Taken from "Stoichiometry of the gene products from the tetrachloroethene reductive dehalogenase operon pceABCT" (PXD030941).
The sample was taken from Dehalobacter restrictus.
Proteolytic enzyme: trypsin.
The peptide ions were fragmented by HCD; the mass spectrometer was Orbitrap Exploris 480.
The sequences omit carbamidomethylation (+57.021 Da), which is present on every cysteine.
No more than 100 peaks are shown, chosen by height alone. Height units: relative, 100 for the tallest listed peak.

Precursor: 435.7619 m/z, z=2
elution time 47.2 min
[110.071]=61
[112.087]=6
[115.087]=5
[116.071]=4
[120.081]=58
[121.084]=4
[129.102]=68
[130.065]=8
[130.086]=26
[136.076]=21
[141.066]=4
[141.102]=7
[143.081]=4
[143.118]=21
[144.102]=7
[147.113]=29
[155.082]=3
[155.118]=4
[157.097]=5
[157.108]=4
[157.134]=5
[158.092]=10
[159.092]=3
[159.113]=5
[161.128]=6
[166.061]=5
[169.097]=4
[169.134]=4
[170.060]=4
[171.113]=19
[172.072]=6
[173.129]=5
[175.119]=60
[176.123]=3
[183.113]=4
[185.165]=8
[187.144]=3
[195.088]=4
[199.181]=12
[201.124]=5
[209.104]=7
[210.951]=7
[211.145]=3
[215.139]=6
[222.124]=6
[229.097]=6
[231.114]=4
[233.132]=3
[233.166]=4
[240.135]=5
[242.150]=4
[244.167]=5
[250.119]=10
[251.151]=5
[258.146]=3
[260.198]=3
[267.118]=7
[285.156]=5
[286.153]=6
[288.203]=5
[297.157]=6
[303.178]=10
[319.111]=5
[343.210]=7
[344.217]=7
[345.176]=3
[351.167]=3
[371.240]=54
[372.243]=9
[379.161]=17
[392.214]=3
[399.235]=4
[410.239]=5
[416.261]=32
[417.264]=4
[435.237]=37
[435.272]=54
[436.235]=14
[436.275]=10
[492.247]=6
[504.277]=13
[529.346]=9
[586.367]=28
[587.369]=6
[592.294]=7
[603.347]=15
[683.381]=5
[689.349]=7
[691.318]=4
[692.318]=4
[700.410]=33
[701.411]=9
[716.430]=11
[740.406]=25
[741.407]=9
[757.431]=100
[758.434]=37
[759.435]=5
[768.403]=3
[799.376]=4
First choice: IGNGILQR
Est. probability: 99%
Modifications: none; Chemical formula: C37H67N13O11; Explained intensity: 36%; Backbone bonds with an ion: 7 of 7; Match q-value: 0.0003; Measured neutral mass: 869.509 Da
Fragment ions: {"112.087": "imm(R-NH3)", "143.118": "a_2", "157.108": "y_1-H2O", "158.092": "y_1-NH3", "171.113": "b_2", "175.119": "y_1", "176.123": "y_1 13C", "285.156": "b_3", "286.153": "y_2-NH3", "303.178": "y_2", "399.235": "y_3-NH3", "416.261": "y_3", "417.264": "y_3 13C", "529.346": "y_4", "586.367": "y_5", "587.369": "y_5 13C", "683.381": "y_6-NH3", "700.410": "y_6", "701.411": "y_6 13C", "740.406": "y_7-NH3", "741.407": "y_7-NH3 13C", "757.431": "y_7", "758.434": "y_7 13C", "759.435": "y_7 13C2"}